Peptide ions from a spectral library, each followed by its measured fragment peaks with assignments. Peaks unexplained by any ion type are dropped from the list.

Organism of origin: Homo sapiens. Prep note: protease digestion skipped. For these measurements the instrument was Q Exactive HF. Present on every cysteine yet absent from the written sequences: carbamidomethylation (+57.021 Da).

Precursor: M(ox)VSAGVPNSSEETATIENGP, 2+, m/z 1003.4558
MZ=172.072, int=5, id=internal-NG
MZ=173.092, int=40, id=y2
MZ=187.145, int=6, id=internal-TI-CO
MZ=215.139, int=6, id=internal-TI
MZ=216.099, int=5, id=internal-SAG
MZ=219.117, int=23, id=a2
MZ=243.135, int=7, id=internal-IE
MZ=244.093, int=6, id=internal-EN
MZ=247.112, int=28, id=b2
MZ=269.125, int=16, id=y3-H2O
MZ=270.109, int=24, id=y3-NH3
MZ=287.136, int=25, id=y3
MZ=315.167, int=8, id=internal-VSAG
MZ=334.143, int=12, id=b3
MZ=387.170, int=12, id=b4-H2O
MZ=398.168, int=26, id=y4-H2O
MZ=398.204, int=9, id=b5-CH4SO
MZ=399.150, int=14, id=y4-NH3
MZ=405.180, int=7, id=b4
MZ=416.178, int=21, id=y4
MZ=444.191, int=21, id=b5-H2O
MZ=462.203, int=48, id=b5
MZ=497.273, int=29, id=b6-CH4SO
MZ=512.237, int=13, id=y5-NH3
MZ=515.210, int=5, id=internal-PNSSE
MZ=529.262, int=10, id=y5
MZ=533.276, int=50, id=a6
MZ=543.261, int=30, id=b6-H2O
MZ=561.271, int=100, id=b6
MZ=612.297, int=5, id=y6-H2O
MZ=613.284, int=15, id=y6-NH3
MZ=630.311, int=10, id=y6
MZ=644.251, int=21, id=internal-PNSSEE
MZ=1204.513, int=7, id=b12
MZ=1330.576, int=42, id=y13-H2O
MZ=1358.580, int=12, id=b14-H2O
MZ=1376.602, int=5, id=b14
MZ=1427.623, int=17, id=y14-H2O
MZ=1445.637, int=30, id=y14
MZ=1459.627, int=24, id=b15-H2O
Match probability: 99%